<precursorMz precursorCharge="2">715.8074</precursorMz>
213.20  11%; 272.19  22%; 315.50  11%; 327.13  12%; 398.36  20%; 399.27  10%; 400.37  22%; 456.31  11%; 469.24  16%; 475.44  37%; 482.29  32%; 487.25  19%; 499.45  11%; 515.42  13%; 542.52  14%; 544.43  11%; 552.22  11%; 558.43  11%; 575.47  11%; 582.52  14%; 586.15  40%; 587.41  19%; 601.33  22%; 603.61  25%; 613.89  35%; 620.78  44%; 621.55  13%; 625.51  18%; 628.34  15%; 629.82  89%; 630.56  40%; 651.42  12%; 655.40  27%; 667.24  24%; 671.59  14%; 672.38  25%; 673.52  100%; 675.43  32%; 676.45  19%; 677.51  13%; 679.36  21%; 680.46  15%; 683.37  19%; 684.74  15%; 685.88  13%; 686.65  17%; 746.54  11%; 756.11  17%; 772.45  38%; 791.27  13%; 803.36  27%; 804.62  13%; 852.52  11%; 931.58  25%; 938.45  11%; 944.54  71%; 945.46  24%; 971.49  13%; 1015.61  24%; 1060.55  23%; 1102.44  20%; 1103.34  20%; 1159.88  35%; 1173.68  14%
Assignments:
m/z 272.19: y2 +PR
m/z 400.37: y3 +Q
m/z 515.42: y4 +D
m/z 772.45: y7 +ADA
m/z 944.54: y9 +GD
m/z 1015.61: y10 +A
m/z 1102.44: y11 +S
m/z 1173.68: y12 +A
m/z 587.41: y12^2+
m/z 487.25: b6
m/z 544.43: b7 +G
m/z 398.36: b5-18
m/z 469.24: b6-18
m/z 945.46: y9 isotope
Best candidate: DAAASAGDADADQPR
Confidence in the match: probable
Modifications: none | Molecular formula: C55H87N19O26 | Monoisotopic mass: 1429.6070 Da | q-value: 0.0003 | Protein match: RNA helicase (LOC123131673, A0A3B6NJV3) | Protein positions: 81-95 | Precursor neutral mass: 1429.600 Da

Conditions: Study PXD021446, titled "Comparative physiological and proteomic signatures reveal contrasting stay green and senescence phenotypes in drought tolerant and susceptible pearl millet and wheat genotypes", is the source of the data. The study's record names Triticum aestivum and [Pennisetum] glaucum subsp. monodii. Comparative physiological and proteomic study of drought stress responses in drought-tolerant and susceptible genotypes of pearl millet (843-22B, ICTP8203) and wheat (White Fife, TRI 5630). Roots, leaves and seeds were collected from well-watered control and drought-stressed plants with four biological replicates per condition to define stay-green and senescence proteome signatures. Recorded for this sample: extract: total protein, SDS-PAGE pre-fractionated, in-gel tryptic digest. Protease used: trypsin. Spectra from LTQ Orbitrap Elite, fragmentation method CID. Expect fragment mass errors of up to 0.5 m/z.